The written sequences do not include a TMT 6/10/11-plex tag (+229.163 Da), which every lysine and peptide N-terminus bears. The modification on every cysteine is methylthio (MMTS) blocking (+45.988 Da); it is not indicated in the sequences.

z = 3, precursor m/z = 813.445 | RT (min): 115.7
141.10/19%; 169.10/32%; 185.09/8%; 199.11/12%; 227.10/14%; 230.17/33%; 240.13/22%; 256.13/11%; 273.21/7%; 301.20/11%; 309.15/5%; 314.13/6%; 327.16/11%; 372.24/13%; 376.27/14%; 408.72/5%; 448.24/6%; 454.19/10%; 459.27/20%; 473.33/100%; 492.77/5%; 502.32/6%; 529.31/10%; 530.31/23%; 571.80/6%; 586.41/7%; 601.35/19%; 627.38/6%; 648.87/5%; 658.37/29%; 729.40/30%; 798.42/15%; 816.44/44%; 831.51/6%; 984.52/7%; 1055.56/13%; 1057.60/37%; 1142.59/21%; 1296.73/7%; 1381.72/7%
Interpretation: AASAAGASPAASPAAPESGTIPK - 0.99
Modified residues: only the fixed ones | Elemental formula: C100[13C]8H178N26[15N]2O35 | Bond coverage: 16 of 22 | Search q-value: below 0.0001 | Residues whose order the peaks leave open: P9-A10, P13-A15, P16-E17, S18-T20
Peaks accounted for:
376.27: y1+
473.33: y2+
586.41: y3+
831.51: y6+
1057.60: y8+
529.31: y8++
1296.73: y11+
648.87: y11++
301.20: b1+
372.24: b2+
459.27: b3+
530.31: b4+
601.35: b5+
658.37: b6+
729.40: b7+
816.44: b8+
984.52: b10+
1055.56: b11+
1142.59: b12+
1381.72: b15+
798.42: b8-H2O+
273.21: a1+
502.32: a4+
141.10: internal PA-CO
169.10: internal PA
185.09: internal SP
199.11: internal PE-CO
227.10: internal PE
240.13: internal PAA
256.13: internal ASP
314.13: internal PES
327.16: internal ASPA
230.17: intact tag

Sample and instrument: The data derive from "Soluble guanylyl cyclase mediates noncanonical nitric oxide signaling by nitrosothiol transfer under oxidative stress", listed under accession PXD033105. The study's record names Mus musculus and Rattus norvegicus. Cleavage enzyme: trypsin. These spectra were measured on Q Exactive HF.